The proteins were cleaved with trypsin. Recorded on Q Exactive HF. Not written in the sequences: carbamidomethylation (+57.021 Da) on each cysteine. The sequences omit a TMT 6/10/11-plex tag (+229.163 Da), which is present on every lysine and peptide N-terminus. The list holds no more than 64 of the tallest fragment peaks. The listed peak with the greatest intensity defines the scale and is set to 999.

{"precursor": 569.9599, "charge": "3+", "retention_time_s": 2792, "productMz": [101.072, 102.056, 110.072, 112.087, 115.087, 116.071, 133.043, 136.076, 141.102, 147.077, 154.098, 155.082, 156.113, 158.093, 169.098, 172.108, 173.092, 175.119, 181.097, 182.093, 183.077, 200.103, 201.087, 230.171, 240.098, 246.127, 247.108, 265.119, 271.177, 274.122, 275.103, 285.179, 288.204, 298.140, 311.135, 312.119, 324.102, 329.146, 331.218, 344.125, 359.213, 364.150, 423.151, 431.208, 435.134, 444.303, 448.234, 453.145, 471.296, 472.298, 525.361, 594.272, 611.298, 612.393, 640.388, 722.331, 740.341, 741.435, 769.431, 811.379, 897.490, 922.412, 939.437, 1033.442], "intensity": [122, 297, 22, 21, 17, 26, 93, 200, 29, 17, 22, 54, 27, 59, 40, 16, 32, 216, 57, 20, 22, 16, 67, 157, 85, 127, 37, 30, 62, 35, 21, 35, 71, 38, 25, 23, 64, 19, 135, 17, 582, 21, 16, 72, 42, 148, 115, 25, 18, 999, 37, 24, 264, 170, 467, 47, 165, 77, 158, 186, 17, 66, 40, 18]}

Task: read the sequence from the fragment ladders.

At charge 3+, a precursor m/z of 569.9599 gives a neutral mass of 1706.858 Da.

With water plus a proton (19.018) as the starting point, the y ladder from the C-terminus reads:
y1 175.119: +156.101 = R
y2 288.204: +113.085 = L/I
y3 448.234: +160.030 = C(+57.02)
y4 611.298: +163.064 = Y
y5 740.341: +129.043 = E
y6 811.379: +71.038 = A
y7 939.437: +128.058 = Q
Going from the last y ion to the whole peptide (MH+): 768.43 = a stretch of undetermined residues

Series: b; read from: N-terminus; start: a proton (1.007):
b1 359.213: +358.206 = E with the terminal +229.16
b2 472.298: +113.085 = L/I
b4 640.388: +168.090 = maybe A + P; order not shown
b5 769.431: +129.043 = E
b6 897.490: +128.059 = Q

Sequence with mass gaps: EL(168.090 Da)EQAEYCLR. I and L are not distinguished.

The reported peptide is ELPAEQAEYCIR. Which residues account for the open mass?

PA weighs 168.090, for the gap of 168.090.
Peptide mass: 1706.850 Da (calculated).

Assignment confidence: very high
Ion assignments:
101.072: immonium Q
102.056: immonium E
112.087: immonium R-NH3
133.043: immonium C(cam)
136.076: immonium Y
141.102: internal-PA-CO
158.093: y1-NH3
169.098: internal-PA
172.108: internal-QA-CO
173.092: internal-AE-CO
175.119: y1
183.077: internal-AE-H2O
200.103: internal-QA
201.087: internal-AE
230.171: intact tag
246.127: internal-CI-CO
271.177: y2-NH3
274.122: internal-CI
288.204: y2
298.140: internal-PAE
311.135: internal-AEQ-H2O
324.102: internal-YC
329.146: internal-AEQ
331.218: a1
359.213: b1
364.150: internal-AEY
431.208: y3-NH3
435.134: internal-EYC-H2O
444.303: a2
448.234: y3
453.145: internal-EYC
472.298: b2
594.272: y4-NH3
611.298: y4
612.393: a4
640.388: b4
722.331: y5-H2O
740.341: y5
741.435: a5
769.431: b5
811.379: y6
897.490: b6
922.412: y7-NH3
939.437: y7